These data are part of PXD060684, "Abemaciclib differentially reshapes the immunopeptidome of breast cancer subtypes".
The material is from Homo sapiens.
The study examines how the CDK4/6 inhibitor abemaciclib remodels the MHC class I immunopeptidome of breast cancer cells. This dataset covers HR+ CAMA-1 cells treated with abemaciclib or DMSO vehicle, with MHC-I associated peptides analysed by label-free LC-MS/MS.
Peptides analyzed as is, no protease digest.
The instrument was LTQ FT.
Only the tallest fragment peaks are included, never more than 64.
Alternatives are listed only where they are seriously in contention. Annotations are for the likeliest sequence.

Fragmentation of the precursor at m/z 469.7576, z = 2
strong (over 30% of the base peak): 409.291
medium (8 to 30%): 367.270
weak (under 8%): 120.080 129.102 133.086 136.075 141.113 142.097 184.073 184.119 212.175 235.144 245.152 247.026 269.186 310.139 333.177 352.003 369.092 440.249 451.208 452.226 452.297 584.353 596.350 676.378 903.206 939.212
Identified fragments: 440.249 y5; 136.075 Y immonium; 235.144 a2; 676.378 y7
Possible identities: {"YVVHPGPGL": "fairly high"}
Mods: none | Molecular formula: C45H67N11O11 | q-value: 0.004 | Organism: Homo sapiens | Precursor neutral mass: 937.501 Da